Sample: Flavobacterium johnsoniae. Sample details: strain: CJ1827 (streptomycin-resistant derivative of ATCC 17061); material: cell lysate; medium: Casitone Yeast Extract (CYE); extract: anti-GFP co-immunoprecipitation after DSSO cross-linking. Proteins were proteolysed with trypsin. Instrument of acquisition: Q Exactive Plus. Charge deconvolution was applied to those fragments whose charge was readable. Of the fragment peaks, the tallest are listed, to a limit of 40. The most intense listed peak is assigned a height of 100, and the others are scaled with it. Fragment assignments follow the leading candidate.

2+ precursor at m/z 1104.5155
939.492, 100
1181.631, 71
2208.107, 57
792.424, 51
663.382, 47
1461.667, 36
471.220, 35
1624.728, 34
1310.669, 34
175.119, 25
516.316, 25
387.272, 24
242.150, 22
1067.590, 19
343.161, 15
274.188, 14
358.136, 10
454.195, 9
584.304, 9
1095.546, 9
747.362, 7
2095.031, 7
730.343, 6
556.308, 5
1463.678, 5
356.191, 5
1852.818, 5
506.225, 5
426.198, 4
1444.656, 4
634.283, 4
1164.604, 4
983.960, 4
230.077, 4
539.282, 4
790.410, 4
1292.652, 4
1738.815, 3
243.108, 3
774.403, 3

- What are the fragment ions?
  175.119 = y(1), 274.188 = y(2), 387.272 = y(3), 516.316 = y(4), 663.382 = y(5), 792.424 = y(6), 939.492 = y(7), 1067.590 = y(8), 1181.631 = y(9), 1310.669 = y(10), 1461.667 = y(11), 1624.728 = y(12), 242.150 = b(2), 356.191 = b(3), 471.220 = b(4), 584.304 = b(5), 747.362 = b(6), 1164.604 = y(9)-NH3, 1292.652 = y(10)-H2O, 454.195 = b(4)-NH3, 730.343 = b(6)-NH3, 556.308 = a(5), 230.077 = int ND, 243.108 = int QN, 343.161 = int NDI, 358.136 = int QND, 506.225 = int NDIY

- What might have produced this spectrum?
  1) IQNDIYC[Trioxidation]ENKFEFELVR (confidence 90%)

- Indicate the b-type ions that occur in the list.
  b2, b3, b4, b5 and b6.

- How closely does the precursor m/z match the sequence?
  Expected m/z 1104.5175; deviation -1.8 ppm.